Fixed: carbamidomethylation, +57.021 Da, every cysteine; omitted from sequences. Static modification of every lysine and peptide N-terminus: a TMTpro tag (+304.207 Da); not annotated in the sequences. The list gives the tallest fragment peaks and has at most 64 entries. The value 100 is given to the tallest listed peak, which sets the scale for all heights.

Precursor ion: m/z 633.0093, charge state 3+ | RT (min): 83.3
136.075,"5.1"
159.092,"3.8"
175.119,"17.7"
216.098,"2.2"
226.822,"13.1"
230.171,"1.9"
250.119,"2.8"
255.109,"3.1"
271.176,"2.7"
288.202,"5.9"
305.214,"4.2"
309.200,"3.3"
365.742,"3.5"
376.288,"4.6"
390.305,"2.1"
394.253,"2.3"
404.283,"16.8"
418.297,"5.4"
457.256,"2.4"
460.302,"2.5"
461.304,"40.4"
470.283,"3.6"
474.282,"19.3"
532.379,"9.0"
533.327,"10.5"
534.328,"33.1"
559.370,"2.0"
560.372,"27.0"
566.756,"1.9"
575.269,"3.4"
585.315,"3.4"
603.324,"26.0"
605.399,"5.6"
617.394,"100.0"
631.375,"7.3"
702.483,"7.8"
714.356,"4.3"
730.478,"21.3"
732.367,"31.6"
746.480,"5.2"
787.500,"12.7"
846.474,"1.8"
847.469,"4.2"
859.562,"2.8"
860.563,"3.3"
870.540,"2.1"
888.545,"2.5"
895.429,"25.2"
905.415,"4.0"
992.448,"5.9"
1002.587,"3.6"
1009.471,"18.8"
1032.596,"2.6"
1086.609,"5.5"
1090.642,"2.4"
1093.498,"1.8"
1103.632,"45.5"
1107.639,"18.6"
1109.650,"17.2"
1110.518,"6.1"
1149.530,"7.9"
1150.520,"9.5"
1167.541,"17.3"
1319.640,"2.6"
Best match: VGVGLGTNYEEWLR
Probability correct: 0.99
Modified residues: only the fixed ones | Formula: C80[13C]7H134N20[15N]2O25 | Calculated mass: 1896.0066 Da | Error: -0.3 ppm | Matched intensity: 69% | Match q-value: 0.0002 | Observed mass: 1896.006 Da
Peak identities: y1 (175.119) | y2 (288.202) | y3 (474.282) | y4 (603.324) | y5 (732.367) | y6 (895.429) | y7 (1009.471) | y8 (1110.518) | y9 (1167.541) | b1 (404.283) | b2 (461.304) | b3 (560.372) | b4 (617.394) | b5 (730.478) | b6 (787.500) | b7 (888.545) | b8 (1002.587) | y2-NH3 (271.176) | y3-NH3 (457.256) | y4-H2O (585.315) | y5-H2O (714.356) | y7-NH3 (992.448) | y8-NH3 (1093.498) | y9-H2O (1149.530) | y9-NH3 (1150.520) | y9-H2O++ (575.269) | y11-H2O (1319.640) | b7-H2O (870.540) | a1 (376.288) | a3 (532.379) | a5 (702.483) | int TN (216.098) | imm. Y (136.075) | imm. W (159.092) | tag ion (305.214)

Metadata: Digestion was done with trypsin. Which instrument? Orbitrap Fusion Lumos.